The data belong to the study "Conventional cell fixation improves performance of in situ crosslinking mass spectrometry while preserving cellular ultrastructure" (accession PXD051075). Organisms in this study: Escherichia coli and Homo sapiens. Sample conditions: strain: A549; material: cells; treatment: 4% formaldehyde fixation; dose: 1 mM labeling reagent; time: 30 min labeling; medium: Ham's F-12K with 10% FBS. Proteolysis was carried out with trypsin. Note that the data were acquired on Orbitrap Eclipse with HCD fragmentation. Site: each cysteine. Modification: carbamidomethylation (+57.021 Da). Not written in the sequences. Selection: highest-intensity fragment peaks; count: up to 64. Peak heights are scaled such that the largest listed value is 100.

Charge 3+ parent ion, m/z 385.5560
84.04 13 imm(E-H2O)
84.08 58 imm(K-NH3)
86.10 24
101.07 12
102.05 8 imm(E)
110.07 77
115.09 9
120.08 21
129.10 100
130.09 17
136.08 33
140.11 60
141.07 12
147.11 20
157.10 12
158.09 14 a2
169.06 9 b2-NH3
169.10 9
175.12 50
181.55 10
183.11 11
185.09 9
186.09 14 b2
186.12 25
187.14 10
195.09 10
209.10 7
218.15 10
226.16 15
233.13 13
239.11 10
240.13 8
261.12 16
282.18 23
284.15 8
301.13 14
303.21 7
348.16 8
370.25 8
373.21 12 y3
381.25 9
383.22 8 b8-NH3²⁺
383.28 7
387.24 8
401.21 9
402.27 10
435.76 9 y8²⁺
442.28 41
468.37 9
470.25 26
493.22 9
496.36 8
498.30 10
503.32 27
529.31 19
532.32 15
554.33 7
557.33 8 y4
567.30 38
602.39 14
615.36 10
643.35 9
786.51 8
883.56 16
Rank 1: ANVGAGKK[+56.0262]PKE
Assignment confidence: very low
Runners-up: ANVGAGKKPK[+56.0262]E (very low)
The peaks do not settle the modification site.
Precursor neutral mass: 1153.646 Da